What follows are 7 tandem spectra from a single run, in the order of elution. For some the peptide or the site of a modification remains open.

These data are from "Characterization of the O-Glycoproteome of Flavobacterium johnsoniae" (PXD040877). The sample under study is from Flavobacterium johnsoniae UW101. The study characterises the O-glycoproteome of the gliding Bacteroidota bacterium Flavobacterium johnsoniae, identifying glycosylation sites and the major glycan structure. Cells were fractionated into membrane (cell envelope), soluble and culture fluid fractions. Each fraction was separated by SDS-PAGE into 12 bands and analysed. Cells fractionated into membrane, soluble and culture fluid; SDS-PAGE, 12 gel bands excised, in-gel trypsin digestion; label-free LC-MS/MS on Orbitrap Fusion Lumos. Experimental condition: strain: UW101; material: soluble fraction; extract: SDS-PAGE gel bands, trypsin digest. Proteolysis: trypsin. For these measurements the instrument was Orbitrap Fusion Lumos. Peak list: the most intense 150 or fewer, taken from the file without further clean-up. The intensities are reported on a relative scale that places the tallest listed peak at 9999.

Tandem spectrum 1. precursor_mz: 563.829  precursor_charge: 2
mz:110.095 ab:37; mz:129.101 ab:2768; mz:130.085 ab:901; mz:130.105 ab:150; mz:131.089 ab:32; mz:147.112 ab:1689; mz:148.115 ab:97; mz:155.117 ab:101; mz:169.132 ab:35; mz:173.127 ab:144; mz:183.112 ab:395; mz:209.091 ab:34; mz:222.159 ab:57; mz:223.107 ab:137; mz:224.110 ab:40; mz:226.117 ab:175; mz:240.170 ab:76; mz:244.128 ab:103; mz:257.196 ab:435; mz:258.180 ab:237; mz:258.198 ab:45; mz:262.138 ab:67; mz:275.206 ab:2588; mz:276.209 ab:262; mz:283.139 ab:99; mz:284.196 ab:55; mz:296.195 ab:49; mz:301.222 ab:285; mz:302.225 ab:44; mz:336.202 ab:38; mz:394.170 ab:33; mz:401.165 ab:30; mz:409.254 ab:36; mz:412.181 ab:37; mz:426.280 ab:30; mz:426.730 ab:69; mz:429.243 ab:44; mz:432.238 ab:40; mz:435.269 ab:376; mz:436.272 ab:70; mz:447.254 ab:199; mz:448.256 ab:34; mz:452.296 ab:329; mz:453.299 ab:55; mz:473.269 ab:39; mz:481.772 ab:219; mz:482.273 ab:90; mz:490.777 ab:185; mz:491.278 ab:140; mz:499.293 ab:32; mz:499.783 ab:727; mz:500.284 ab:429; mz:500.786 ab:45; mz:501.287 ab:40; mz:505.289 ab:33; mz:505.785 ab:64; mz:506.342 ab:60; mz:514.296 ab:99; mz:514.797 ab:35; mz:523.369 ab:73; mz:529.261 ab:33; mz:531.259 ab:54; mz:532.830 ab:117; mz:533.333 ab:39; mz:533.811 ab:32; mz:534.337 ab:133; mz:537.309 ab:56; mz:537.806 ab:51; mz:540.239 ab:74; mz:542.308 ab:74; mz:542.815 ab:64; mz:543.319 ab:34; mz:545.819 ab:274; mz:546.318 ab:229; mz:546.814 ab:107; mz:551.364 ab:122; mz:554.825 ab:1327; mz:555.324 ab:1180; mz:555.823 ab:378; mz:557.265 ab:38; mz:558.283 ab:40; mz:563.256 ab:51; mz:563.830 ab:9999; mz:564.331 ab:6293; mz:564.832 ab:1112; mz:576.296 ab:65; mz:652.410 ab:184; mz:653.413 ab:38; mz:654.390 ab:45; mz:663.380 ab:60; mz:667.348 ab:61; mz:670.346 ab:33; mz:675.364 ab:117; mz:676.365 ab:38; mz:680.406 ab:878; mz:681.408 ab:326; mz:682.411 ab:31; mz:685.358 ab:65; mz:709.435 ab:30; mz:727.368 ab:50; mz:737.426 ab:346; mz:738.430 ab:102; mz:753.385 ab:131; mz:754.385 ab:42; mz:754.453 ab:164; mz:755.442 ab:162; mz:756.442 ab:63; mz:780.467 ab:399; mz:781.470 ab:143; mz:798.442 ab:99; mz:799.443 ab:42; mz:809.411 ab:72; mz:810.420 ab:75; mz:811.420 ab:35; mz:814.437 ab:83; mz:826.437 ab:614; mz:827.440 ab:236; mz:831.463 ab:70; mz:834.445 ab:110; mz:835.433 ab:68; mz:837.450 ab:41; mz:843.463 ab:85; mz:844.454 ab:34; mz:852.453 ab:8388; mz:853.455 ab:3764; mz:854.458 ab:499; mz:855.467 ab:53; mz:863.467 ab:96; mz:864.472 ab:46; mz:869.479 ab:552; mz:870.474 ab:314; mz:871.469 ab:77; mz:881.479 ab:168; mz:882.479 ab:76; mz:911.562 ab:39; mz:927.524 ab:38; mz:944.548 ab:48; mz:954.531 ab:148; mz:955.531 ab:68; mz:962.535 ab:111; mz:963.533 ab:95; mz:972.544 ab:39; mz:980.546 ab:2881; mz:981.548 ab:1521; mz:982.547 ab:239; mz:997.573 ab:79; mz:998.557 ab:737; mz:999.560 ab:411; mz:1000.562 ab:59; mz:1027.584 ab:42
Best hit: (+26)-VGIRVEGDKK, probability 0.65; or another sequence or form, probability 0.35
Observed mass: 1125.643 Da
Interpreted peaks: 129.101 [y1-18] | 130.085 [y1-17] | 130.105 [y1-18 13C] | 131.089 [y1-17 13C] | 147.112 [y1] | 148.115 [y1 13C] | 155.117 [a2] | 183.112 [b2] | 244.128 [int. DK] | 257.196 [y2-18] | 258.180 [y2-17] | 258.198 [y2-18 13C] | 275.206 [y2] | 276.209 [y2 13C] | 296.195 [b3] | 401.165 [int. VEGD] | 426.280 [int. GIRV] | 426.730 [b8^2] | 429.243 [y4-18] | 435.269 [b4-17] | 436.272 [b4-17 13C] | 447.254 [y4] | 448.256 [y4 13C] | 452.296 [b4] | 453.299 [b4 13C] | 481.772 [b9-18^2] | 482.273 [b9-18^2 13C] | 490.777 [b9^2] | 491.278 [b9^2 13C] | 523.369 [a5] | 534.337 [b5-17] | 551.364 [b5] | 554.825 [precursor-18^2] | 555.324 [precursor-18^2 13C] | 555.823 [precursor-18^2 13C2] | 558.283 [y5-18] | 563.830 [precursor^2] | 564.331 [precursor^2 13C] | 564.832 [precursor^2 13C2] | 576.296 [y5] | 652.410 [a6] | 653.413 [a6 13C] | 663.380 [b6-17] | 675.364 [y6] | 676.365 [y6 13C] | 680.406 [b6] | 681.408 [b6 13C] | 682.411 [b6 13C2] | 709.435 [a7] | 737.426 [b7] | 738.430 [b7 13C] | 814.437 [y7-17] | 831.463 [y7] | 834.445 [b8-18] | 835.433 [b8-17] | 852.453 [b8] | 853.455 [b8 13C] | 854.458 [b8 13C2] | 855.467 [b8 13C3] | 927.524 [y8-17] | 944.548 [y8] | 962.535 [b9-18] | 963.533 [b9-18 13C] | 980.546 [b9] | 981.548 [b9 13C] | 982.547 [b9 13C2]

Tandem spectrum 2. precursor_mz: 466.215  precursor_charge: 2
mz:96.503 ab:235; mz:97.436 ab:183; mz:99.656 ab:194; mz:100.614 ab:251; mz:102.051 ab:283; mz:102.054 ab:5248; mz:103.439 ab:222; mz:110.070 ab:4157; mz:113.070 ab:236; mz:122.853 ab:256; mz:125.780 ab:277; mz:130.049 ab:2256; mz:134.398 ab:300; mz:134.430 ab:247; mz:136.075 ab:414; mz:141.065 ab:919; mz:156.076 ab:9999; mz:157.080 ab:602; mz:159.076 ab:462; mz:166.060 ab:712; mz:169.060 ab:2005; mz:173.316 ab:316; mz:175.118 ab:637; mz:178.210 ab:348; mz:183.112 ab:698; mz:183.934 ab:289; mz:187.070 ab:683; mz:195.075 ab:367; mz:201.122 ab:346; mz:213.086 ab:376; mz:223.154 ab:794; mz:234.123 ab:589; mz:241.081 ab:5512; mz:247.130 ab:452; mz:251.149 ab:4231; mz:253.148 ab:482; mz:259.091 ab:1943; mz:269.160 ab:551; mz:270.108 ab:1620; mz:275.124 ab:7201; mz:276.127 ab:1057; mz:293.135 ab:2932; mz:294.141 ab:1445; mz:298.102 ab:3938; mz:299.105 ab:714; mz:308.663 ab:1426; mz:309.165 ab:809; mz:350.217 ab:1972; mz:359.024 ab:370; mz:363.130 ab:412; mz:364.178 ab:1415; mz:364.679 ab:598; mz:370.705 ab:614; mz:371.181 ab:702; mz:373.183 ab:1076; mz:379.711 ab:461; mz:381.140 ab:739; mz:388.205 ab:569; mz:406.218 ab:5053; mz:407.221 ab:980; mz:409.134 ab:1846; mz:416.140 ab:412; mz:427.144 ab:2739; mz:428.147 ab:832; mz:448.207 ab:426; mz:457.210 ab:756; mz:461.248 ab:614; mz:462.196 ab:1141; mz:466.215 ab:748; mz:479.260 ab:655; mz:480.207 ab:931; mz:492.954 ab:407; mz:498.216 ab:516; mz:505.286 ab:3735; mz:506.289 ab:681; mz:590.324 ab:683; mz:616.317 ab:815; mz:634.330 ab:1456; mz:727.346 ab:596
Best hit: EGE(-h2o)EVLHH, probability 0.65; or EGEE(-h2o)VLHH, probability 0.20
Source protein: Cytochrome-c oxidase (Fjoh_1641, A5FJE4)
Observed mass: 930.415 Da
Interpreted peaks, assuming the first: 102.054 [a1] | 110.070 [H immonium] | 156.076 [y1] | 157.080 [y1 13C] | 159.076 [a2] | 169.060 [b2-18] | 187.070 [b2] | 213.086 [int. E(-h2o)E-28] | 223.154 [int. LH-28] | 241.081 [int. E(-h2o)E] | 251.149 [int. LH] | 253.148 [y4^2] | 270.108 [a3] | 275.124 [y2-18] | 276.127 [y2-18 13C] | 293.135 [y2] | 298.102 [b3] | 299.105 [b3 13C] | 308.663 [y5-18^2] | 309.165 [y5-18^2 13C] | 350.217 [int. VLH] | 364.178 [y6-18^2] | 364.679 [y6-18^2 13C] | 373.183 [y6^2] | 388.205 [y3-18] | 406.218 [y3] | 407.221 [y3 13C] | 409.134 [b4-18] | 427.144 [b4] | 428.147 [b4 13C] | 457.210 [precursor-18^2] | 466.215 [precursor^2] | 479.260 [int. EVLH] | 505.286 [y4] | 506.289 [y4 13C] | 616.317 [y5-18] | 634.330 [y5] | 727.346 [y6-18]

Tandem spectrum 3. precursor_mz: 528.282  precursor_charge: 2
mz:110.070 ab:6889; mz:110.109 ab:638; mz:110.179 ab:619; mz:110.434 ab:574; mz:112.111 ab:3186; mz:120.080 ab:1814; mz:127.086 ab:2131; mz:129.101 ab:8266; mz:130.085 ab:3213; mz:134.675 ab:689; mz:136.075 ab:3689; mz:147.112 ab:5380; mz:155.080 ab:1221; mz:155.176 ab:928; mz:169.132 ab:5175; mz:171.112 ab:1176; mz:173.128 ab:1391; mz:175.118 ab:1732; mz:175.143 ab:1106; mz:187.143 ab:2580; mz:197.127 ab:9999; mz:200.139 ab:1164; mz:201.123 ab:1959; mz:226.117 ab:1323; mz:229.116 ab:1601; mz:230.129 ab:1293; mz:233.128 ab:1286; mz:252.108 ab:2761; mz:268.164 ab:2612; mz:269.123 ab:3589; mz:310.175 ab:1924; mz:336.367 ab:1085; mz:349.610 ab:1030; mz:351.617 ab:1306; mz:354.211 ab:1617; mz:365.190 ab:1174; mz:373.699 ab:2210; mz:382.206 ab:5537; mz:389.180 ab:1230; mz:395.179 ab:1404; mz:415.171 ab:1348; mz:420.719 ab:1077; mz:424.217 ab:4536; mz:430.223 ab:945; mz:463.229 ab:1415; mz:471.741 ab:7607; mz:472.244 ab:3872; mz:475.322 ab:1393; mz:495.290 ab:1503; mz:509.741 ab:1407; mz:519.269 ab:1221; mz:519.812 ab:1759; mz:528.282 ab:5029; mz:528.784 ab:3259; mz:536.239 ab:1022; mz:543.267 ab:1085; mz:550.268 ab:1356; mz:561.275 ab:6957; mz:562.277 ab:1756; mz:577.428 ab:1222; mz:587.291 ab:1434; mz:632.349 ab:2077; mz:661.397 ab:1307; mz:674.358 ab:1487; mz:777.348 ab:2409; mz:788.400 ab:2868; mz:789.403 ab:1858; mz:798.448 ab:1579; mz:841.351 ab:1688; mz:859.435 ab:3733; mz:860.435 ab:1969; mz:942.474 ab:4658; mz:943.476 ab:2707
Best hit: no reliable match
Observed mass: 1054.549 Da

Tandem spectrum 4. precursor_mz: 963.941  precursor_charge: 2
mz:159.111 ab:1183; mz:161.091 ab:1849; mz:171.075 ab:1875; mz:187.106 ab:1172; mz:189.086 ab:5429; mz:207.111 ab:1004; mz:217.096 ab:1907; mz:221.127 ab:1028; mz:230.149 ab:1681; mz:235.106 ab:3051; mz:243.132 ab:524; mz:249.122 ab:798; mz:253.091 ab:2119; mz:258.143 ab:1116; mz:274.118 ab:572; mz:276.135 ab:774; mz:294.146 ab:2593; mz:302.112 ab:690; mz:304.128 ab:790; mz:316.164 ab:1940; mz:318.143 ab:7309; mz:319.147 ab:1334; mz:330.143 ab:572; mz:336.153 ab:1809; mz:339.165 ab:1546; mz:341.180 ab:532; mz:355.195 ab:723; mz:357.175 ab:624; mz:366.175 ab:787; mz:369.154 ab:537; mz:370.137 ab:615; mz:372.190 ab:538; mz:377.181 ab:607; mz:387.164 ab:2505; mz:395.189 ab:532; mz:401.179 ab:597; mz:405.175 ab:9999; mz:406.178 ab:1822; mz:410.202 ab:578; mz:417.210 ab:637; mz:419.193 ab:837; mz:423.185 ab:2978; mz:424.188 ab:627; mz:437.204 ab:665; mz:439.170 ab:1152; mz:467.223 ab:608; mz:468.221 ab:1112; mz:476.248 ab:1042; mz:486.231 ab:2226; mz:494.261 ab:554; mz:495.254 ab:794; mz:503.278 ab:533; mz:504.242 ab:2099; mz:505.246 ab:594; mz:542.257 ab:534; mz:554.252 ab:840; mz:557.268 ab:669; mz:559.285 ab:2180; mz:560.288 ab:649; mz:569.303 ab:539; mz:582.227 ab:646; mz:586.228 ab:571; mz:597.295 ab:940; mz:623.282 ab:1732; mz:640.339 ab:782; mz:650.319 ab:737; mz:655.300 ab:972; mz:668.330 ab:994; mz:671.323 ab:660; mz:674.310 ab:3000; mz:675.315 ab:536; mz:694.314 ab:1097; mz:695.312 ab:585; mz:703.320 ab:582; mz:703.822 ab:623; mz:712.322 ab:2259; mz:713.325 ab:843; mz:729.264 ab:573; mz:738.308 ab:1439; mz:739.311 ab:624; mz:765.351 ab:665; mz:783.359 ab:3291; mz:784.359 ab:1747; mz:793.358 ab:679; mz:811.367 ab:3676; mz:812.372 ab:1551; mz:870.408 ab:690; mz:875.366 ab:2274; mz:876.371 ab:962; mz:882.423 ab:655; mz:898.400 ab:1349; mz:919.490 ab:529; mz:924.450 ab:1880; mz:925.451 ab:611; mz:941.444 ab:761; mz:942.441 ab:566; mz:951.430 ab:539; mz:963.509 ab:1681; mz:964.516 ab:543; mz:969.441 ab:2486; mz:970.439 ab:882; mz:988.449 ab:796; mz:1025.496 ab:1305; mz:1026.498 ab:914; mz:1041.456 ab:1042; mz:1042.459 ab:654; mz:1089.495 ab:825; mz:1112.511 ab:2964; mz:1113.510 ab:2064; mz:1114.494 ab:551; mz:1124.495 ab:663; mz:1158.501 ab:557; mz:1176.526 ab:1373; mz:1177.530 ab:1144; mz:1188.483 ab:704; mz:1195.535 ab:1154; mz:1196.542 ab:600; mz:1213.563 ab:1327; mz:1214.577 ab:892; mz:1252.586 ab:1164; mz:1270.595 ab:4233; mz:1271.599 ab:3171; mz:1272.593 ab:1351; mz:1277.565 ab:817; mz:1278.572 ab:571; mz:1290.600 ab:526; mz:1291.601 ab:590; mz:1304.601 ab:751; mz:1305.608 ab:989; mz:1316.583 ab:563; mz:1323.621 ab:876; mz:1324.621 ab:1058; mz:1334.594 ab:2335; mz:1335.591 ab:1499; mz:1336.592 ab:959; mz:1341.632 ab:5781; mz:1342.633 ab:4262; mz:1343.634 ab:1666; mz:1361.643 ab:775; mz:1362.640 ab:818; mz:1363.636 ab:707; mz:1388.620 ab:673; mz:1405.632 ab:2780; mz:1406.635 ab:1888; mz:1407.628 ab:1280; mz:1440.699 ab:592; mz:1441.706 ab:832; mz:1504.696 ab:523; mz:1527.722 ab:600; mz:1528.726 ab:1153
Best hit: STFSVAGTSTLHDWE(me)M(ox)K, probability 0.90
Source protein: Lipid/polyisoprenoid-binding YceI-like domain-containing protein (Fjoh_1780, A5FJ04)
Observed mass: 1925.867 Da
Order not shown by the fragments: S1-T2, M16-K17
Interpreted peaks: 161.091 [a2] | 171.075 [b2-18] | 189.086 [b2] | 230.149 [y2-64] | 258.143 [int. SVA] | 276.135 [y2-18] | 294.146 [y2] | 318.143 [b3-18] | 319.147 [b3-18 13C] | 336.153 [b3] | 366.175 [int. LHD] | 395.189 [a4] | 405.175 [b4-18] | 406.178 [b4-18 13C] | 419.193 [y3-18] | 423.185 [b4] | 424.188 [b4 13C] | 437.204 [y3] | 439.170 [int. HDW] | 467.223 [int. TLHD] | 504.242 [b5-18] | 505.246 [b5-18 13C] | 559.285 [y4-64] | 560.288 [y4-64 13C] | 582.227 [int. HDWE(me)] | 623.282 [y4] | 671.323 [y12-64^2] | 674.310 [y5-64] | 675.315 [y5-64 13C] | 694.314 [y12-18^2] | 703.320 [y12^2] | 703.822 [y12^2 13C] | 738.308 [y5] | 739.311 [y5 13C] | 811.367 [y6-64] | 812.372 [y6-64 13C] | 875.366 [y6] | 876.371 [y6 13C] | 924.450 [y7-64] | 925.451 [y7-64 13C] | 988.449 [y7] | 1025.496 [y8-64] | 1026.498 [y8-64 13C] | 1089.495 [y8] | 1176.526 [y9] | 1177.530 [y9 13C] | 1270.595 [y11-64] | 1271.599 [y11-64 13C] | 1272.593 [y11-64 13C2] | 1277.565 [y10] | 1278.572 [y10 13C] | 1304.601 [b13] | 1305.608 [b13 13C] | 1316.583 [y11-18] | 1334.594 [y11] | 1335.591 [y11 13C] | 1336.592 [y11 13C2] | 1341.632 [y12-64] | 1342.633 [y12-64 13C] | 1343.634 [y12-64 13C2] | 1405.632 [y12] | 1406.635 [y12 13C] | 1407.628 [y12 13C2] | 1440.699 [y13-64] | 1441.706 [y13-64 13C] | 1504.696 [y13]

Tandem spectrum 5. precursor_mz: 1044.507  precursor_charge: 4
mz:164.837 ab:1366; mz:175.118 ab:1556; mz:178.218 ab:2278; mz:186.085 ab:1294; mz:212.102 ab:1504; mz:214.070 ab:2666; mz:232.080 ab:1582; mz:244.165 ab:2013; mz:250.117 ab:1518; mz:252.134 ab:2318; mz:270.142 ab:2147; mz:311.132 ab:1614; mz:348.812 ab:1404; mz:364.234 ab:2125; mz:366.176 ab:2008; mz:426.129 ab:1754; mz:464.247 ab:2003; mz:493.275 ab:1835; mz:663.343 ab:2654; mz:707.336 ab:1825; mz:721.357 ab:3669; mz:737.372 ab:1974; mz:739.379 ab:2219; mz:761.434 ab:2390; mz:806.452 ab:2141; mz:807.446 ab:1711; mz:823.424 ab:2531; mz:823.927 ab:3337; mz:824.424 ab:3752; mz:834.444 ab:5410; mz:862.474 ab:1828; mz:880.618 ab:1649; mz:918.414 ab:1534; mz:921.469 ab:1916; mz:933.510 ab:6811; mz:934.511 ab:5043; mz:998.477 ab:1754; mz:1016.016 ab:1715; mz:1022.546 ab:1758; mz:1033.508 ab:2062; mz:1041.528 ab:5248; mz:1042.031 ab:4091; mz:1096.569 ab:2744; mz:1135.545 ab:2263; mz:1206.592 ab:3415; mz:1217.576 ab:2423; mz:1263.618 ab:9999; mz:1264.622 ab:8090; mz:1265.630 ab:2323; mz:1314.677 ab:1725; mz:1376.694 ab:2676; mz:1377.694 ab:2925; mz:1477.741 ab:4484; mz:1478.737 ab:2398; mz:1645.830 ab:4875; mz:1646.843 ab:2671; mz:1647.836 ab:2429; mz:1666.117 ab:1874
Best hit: LIHENGGLVYMDGANM(ox)NAQVGLTNPATIGADVC(cam)HLNLHK picked at isotope +1, probability 0.50; or LIHENGGLVYM(ox)DGANMNAQVGLTNPATIGADVC(cam)HLNLHK picked at isotope +1, probability 0.40
Source protein: Glycine dehydrogenase (decarboxylating) (gcvP, A5FMT0)
Observed mass: 4173.999 Da (M+1 peak)
Interpreted peaks, assuming the first: 186.085 [int. AN] | 212.102 [int. NP] | 252.134 [int. PAT-18] | 270.142 [int. PAT] | 364.234 [b3] | 493.275 [b4] | 721.357 [b7] | 739.379 [y13^2] | 761.434 [y6] | 823.424 [y15^2] | 823.927 [y15^2 13C] | 824.424 [y15^2 13C2] | 834.444 [b8] | 921.469 [y7] | 933.510 [b9] | 934.511 [b9 13C] | 1016.016 [y19^2] | 1096.569 [b10] | 1135.545 [y9] | 1206.592 [y10] | 1263.618 [y11] | 1264.622 [y11 13C] | 1265.630 [y11 13C2] | 1376.694 [y12] | 1377.694 [y12 13C] | 1477.741 [y13] | 1478.737 [y13 13C] | 1645.830 [y15] | 1646.843 [y15 13C] | 1647.836 [y15 13C2]

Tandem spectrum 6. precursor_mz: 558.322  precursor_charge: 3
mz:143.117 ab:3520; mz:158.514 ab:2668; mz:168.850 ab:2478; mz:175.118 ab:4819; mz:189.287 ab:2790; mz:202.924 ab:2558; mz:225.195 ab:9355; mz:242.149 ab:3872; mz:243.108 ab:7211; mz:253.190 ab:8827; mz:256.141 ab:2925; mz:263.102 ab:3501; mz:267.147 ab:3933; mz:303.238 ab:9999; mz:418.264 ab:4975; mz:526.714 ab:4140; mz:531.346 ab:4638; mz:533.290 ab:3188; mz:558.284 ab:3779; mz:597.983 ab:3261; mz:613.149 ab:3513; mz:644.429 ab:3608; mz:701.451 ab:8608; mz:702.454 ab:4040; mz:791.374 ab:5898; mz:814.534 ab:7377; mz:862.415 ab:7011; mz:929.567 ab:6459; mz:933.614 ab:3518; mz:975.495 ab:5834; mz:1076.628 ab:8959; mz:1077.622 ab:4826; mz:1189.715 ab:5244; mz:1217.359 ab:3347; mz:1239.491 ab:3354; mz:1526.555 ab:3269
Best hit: IQNQLFDLGIIDK(me2)K, probability 0.50; or IQNQLFDLGIIDKK(me2), probability 0.35
Source protein: ABC-type nitrate/sulfonate/bicarbonate transport systems periplasmic components-like protein (Fjoh_2834, A5FG09)
Observed mass: 1671.944 Da
Interpreted peaks, assuming the first: 242.149 [b2] | 303.238 [y2] | 418.264 [y3] | 531.346 [y4] | 644.429 [y5] | 701.451 [y6] | 702.454 [y6 13C] | 814.534 [y7] | 929.567 [y8] | 1076.628 [y9] | 1077.622 [y9 13C] | 1189.715 [y10]

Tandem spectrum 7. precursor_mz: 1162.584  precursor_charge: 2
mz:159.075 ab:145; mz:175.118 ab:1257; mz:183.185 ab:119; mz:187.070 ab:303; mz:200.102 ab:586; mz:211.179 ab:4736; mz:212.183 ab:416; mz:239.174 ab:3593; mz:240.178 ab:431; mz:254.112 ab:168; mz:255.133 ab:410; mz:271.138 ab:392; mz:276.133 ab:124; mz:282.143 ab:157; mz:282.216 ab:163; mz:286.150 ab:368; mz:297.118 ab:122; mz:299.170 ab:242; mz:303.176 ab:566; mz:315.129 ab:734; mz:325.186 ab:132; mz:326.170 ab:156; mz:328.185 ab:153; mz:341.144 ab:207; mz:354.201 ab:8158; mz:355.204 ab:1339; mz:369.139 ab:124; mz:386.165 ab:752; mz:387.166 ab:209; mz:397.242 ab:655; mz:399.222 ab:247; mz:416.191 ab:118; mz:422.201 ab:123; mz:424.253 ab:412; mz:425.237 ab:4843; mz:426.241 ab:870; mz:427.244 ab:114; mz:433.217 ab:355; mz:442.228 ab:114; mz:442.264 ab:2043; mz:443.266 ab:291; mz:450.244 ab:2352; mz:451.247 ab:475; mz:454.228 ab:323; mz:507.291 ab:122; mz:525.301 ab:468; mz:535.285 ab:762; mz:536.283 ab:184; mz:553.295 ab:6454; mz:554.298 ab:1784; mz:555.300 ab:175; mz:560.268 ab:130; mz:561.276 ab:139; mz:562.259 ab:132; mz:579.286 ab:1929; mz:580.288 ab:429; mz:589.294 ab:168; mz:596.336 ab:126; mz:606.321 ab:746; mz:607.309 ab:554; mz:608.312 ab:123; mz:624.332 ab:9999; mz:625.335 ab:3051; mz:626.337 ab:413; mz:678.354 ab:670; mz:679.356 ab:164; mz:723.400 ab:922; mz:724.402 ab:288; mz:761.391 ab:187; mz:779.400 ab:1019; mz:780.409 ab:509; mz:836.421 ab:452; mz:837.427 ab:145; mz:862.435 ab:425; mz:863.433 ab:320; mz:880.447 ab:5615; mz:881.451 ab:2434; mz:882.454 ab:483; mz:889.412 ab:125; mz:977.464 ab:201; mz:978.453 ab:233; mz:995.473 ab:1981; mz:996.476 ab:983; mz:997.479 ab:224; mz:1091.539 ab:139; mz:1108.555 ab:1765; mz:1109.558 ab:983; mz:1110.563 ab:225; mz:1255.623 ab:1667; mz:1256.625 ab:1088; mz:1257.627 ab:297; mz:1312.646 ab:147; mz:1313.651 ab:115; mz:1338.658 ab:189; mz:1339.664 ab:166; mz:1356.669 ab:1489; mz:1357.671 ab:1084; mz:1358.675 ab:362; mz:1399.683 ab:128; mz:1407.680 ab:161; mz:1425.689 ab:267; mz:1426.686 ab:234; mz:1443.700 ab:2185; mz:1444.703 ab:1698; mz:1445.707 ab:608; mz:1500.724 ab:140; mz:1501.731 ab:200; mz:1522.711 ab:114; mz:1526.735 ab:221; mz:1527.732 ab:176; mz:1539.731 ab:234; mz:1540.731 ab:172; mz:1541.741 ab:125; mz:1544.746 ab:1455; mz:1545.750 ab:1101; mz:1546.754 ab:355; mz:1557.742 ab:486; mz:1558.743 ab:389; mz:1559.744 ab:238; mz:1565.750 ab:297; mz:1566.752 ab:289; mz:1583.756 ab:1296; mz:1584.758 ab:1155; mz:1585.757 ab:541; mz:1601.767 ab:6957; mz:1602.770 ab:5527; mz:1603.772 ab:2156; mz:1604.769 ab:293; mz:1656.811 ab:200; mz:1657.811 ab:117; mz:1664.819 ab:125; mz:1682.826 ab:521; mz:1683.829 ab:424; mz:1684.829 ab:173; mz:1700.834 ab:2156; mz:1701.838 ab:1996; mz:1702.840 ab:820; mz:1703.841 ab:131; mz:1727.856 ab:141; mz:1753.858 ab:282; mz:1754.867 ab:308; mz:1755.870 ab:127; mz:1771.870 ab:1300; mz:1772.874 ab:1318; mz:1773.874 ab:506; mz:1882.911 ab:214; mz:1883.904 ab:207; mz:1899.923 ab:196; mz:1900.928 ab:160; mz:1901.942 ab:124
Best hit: (+26)-VLDAQAVGTSTFLDTTVEFQR, probability 0.90
Source protein: Uncharacterized protein (Fjoh_0984, A5FL98)
Observed mass: 2323.153 Da
Order not shown by the fragments: V1-L2
Interpreted peaks: 159.075 [int. GT] | 175.118 [y1] | 187.070 [int. DA] | 200.102 [int. AQ] | 211.179 [a2] | 212.183 [a2 13C] | 239.174 [b2] | 240.178 [b2 13C] | 271.138 [int. AQA] | 276.133 [int. FQ] | 286.150 [y2-17] | 299.170 [int. QAV] | 303.176 [y2] | 315.129 [int. DAQ] | 354.201 [b3] | 355.204 [b3 13C] | 386.165 [int. DAQA] | 387.166 [int. DAQA 13C] | 397.242 [a4] | 425.237 [b4] | 426.241 [b4 13C] | 427.244 [b4 13C2] | 433.217 [y3-17] | 450.244 [y3] | 451.247 [y3 13C] | 525.301 [a5] | 535.285 [b5-18] | 553.295 [b5] | 554.298 [b5 13C] | 555.300 [b5 13C2] | 561.276 [y4-18] | 562.259 [y4-17] | 579.286 [y4] | 580.288 [y4 13C] | 596.336 [a6] | 606.321 [b6-18] | 607.309 [b6-17] | 608.312 [b6-17 13C] | 624.332 [b6] | 625.335 [b6 13C] | 626.337 [b6 13C2] | 678.354 [y5] | 679.356 [y5 13C] | 723.400 [b7] | 724.402 [b7 13C] | 761.391 [y6-18] | 779.400 [y6] | 780.409 [y6 13C] | 862.435 [y7-18] | 863.433 [y7-18 13C] | 880.447 [y7] | 881.451 [y7 13C] | 882.454 [y7 13C2] | 977.464 [y8-18] | 978.453 [y8-17] | 995.473 [y8] | 996.476 [y8 13C] | 997.479 [y8 13C2] | 1091.539 [y9-17] | 1108.555 [y9] | 1109.558 [y9 13C] | 1110.563 [y9 13C2] | 1255.623 [y10] | 1256.625 [y10 13C] | 1257.627 [y10 13C2] | 1338.658 [y11-18] | 1339.664 [y11-18 13C] | 1356.669 [y11] | 1357.671 [y11 13C] | 1358.675 [y11 13C2] | 1425.689 [y12-18] | 1426.686 [y12-18 13C] | 1443.700 [y12] | 1444.703 [y12 13C] | 1445.707 [y12 13C2] | 1526.735 [y13-18] | 1527.732 [y13-18 13C] | 1544.746 [y13] | 1545.750 [y13 13C] | 1546.754 [y13 13C2] | 1583.756 [y14-18] | 1584.758 [y14-18 13C] | 1585.757 [y14-18 13C2] | 1601.767 [y14] | 1602.770 [y14 13C] | 1603.772 [y14 13C2] | 1604.769 [y14 13C3] | 1682.826 [y15-18] | 1683.829 [y15-18 13C] | 1684.829 [y15-18 13C2] | 1700.834 [y15] | 1701.838 [y15 13C] | 1702.840 [y15 13C2] | 1703.841 [y15 13C3] | 1753.858 [y16-18] | 1754.867 [y16-18 13C] | 1755.870 [y16-18 13C2] | 1771.870 [y16] | 1772.874 [y16 13C] | 1773.874 [y16 13C2] | 1882.911 [y17-17] | 1883.904 [y17-17 13C] | 1899.923 [y17] | 1900.928 [y17 13C] | 1901.942 [y17 13C2]